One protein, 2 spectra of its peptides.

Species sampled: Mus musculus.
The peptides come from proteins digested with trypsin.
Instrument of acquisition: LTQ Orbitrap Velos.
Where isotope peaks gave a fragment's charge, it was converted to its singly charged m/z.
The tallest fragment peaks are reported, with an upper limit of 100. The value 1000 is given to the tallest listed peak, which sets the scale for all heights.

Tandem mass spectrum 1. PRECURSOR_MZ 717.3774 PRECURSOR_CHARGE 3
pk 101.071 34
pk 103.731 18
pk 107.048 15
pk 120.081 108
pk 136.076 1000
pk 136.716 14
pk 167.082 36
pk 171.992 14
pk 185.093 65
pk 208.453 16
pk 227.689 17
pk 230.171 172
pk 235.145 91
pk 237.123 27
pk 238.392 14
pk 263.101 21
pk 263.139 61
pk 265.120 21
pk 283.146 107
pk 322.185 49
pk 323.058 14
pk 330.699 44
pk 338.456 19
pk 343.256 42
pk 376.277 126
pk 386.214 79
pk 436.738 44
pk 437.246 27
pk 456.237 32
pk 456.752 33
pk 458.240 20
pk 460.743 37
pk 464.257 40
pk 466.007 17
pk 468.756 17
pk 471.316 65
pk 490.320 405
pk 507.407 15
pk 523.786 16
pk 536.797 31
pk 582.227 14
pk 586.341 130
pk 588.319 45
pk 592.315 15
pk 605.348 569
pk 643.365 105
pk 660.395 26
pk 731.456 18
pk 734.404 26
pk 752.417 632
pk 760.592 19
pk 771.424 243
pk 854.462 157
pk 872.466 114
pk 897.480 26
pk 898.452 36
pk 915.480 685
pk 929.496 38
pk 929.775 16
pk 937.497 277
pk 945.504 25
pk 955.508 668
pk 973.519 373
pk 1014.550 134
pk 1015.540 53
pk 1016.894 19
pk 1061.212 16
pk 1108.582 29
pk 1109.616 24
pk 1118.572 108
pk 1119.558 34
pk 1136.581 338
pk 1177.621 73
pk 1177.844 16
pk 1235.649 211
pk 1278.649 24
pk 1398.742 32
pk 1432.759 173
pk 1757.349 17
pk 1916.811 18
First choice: [TMT6plex]-IQDGQTTYVYFDNK[TMT6plex], probability 0.99
Fragment annotation:
376.277	y1
490.320	y2
605.348	y3
752.417	y4
915.480	y5
458.240	y5^2+
1014.550	y6
1177.621	y7
343.256	b1
471.316	b2
586.341	b3
643.365	b4
771.424	b5
872.466	b6
973.519	b7
1136.581	b8
1235.649	b9
588.319	y3-NH3
734.404	y4-H2O
898.452	y5-NH3
854.462	b6-H2O
955.508	b7-H2O
1118.572	b8-H2O
1119.558	b8-NH3
1108.582	a8
235.145	int. YV-CO
237.123	int. TY-CO
263.139	int. YV
265.120	int. TY
101.071	imm(Q)
120.081	imm(F)
136.076	imm(Y)
230.171	cleaved tag

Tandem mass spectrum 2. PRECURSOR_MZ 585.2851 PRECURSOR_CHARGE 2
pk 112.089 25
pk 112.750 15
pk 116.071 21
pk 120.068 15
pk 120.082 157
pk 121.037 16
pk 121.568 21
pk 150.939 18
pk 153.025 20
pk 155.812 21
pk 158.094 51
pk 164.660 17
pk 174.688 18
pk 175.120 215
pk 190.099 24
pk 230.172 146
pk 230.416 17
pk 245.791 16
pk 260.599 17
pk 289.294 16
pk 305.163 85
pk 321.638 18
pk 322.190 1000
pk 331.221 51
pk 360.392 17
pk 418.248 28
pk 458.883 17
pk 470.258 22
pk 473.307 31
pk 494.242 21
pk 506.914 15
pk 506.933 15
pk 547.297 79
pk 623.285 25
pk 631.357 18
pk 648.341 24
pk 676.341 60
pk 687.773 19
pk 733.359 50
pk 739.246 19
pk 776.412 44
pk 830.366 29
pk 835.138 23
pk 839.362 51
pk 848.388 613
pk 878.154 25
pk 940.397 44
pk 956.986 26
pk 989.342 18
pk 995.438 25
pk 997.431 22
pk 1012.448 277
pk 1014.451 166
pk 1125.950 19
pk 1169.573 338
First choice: [TMT6plex]-TSEEGDFR, probability 0.99
Fragment annotation:
175.120	y1
322.190	y2
494.242	y4
623.285	y5
839.362	y7
331.221	b1
418.248	b2
547.297	b3
676.341	b4
733.359	b5
848.388	b6
158.094	y1-NH3
305.163	y2-NH3
830.366	b6-H2O
648.341	a4
1169.573	precursor
112.089	imm(R-NH3)
120.082	imm(F)
230.172	cleaved tag

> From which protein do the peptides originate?
Junctional adhesion molecule C (Jam3, Q9D8B7).

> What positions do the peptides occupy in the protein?
IQDGQTTYVYFDNK (70-83), TSEEGDFR (296-303).

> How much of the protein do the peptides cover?
The coverage comes to 22 of 310 residues, or 7%.